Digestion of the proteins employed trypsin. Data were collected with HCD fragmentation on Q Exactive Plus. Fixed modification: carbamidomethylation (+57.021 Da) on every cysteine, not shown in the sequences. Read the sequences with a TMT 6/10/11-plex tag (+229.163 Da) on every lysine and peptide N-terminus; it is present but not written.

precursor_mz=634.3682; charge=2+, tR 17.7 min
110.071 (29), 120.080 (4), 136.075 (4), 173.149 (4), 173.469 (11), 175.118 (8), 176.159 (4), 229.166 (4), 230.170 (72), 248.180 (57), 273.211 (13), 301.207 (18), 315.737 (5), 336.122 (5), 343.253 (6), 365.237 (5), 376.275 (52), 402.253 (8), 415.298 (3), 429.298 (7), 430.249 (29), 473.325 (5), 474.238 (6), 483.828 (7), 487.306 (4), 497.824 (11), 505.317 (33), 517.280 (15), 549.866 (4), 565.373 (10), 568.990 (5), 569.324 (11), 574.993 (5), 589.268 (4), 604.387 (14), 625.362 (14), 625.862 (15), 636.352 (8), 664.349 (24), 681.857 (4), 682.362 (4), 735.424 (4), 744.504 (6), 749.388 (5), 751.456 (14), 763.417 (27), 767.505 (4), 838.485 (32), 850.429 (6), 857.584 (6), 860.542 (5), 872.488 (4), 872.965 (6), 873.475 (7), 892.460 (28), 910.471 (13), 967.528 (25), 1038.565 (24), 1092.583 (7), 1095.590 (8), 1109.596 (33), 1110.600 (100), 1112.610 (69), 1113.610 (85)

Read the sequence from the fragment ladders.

The precursor at m/z 634.3682, charge 2+, has a neutral mass of 1266.722 Da.

y series read C-terminus first; origin at water plus a proton (19.018):
y1 376.275: +357.257 = K(+229.16)
y2 505.317: +129.042 = E
y3 604.387: +99.070 = V
y4 751.456: +147.069 = F
y5 838.485: +87.029 = S
y6 967.528: +129.043 = E
Delta mass, final y ion to intact peptide (MH+): 300.20 = A with the terminal +229.16

b series, N-terminal end first, starting from the mass of a proton (1.007):
b1 301.207: +300.200 = A with the terminal +229.16
b2 430.249: +129.042 = E
b3 517.280: +87.031 = S
b4 664.349: +147.069 = F
b5 763.417: +99.068 = V
b6 892.460: +129.043 = E
Subtract the last b ion from the whole peptide (MH+, less water): 357.26 = K(+229.16)

Sequence matched: AESFVEK (theoretical mass 1266.723 Da).

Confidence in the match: confident, 99%
What each peak is:
m/z 120.080: immonium F
m/z 230.170: cleaved tag
m/z 273.211: a1
m/z 301.207: b1
m/z 376.275: y1
m/z 402.253: a2
m/z 430.249: b2
m/z 487.306: y2-H2O
m/z 505.317: y2
m/z 517.280: b3
m/z 604.387: y3
m/z 625.362: precursor-H2O++
m/z 625.862: precursor-H2O++ isotope
m/z 636.352: a4
m/z 664.349: b4
m/z 735.424: a5
m/z 751.456: y4
m/z 763.417: b5
m/z 838.485: y5
m/z 892.460: b6
m/z 967.528: y6